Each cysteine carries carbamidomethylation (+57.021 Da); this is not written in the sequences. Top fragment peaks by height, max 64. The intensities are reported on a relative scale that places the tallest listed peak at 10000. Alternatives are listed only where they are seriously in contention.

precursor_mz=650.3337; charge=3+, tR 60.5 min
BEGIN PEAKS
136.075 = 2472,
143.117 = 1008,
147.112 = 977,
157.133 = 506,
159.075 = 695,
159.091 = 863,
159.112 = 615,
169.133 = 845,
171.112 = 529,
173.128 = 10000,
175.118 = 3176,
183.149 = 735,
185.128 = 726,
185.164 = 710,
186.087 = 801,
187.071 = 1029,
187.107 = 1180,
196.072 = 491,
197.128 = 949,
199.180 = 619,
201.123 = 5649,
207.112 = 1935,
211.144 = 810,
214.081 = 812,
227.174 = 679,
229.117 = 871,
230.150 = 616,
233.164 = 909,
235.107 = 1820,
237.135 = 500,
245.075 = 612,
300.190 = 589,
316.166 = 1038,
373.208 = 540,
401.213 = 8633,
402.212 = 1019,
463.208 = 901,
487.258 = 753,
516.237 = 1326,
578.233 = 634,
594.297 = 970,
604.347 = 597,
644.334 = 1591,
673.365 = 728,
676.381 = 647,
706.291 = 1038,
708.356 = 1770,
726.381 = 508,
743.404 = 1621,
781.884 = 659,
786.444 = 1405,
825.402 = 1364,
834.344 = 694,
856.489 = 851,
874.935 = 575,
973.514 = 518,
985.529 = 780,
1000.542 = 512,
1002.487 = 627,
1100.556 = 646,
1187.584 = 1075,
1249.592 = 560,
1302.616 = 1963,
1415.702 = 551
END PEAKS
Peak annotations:
y1 +R: 175.118
y3 +PE: 401.213
y4 +D: 516.237
y5 +K: 644.334
y6 +V: 743.404
y7 +L: 856.489
y8 +E: 985.529
y9 +D: 1100.556
y10 +S: 1187.584
y10(2+): 594.297
y11 +D: 1302.616
y12 +L: 1415.702
y12(2+): 708.356
y13(2+) +F: 781.884
y14(2+) +S: 825.402
y15(2+) +V: 874.935
b2 +SI: 201.123
b3 +V: 300.190
y6-NH3: 726.381
a2: 173.128
int VS-CO: 159.112
int VS: 187.107
int SF-CO: 207.112
int LD: 229.117
int SF: 235.107
int DE: 245.075
Rank 1: SIVSFLDSDELVKDPER, probability 0.99
Modified residues: none
Elemental formula: C85H137N21O31
Calculated mass: 1947.9789 Da
Precursor error: +0.2 ppm
From protein: Uncharacterized protein (PTTT1_LOCUS46967, A0A8J9TE86)
Residues: 90-106
Measured neutral mass: 1947.979 Da

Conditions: Organism: Phaeodactylum tricornutum. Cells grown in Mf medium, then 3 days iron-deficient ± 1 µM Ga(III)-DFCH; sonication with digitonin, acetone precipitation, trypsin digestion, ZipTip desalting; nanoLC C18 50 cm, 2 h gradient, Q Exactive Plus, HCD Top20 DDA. Sample conditions: material: cells. Protease: trypsin. MS/MS acquired on Q Exactive Plus.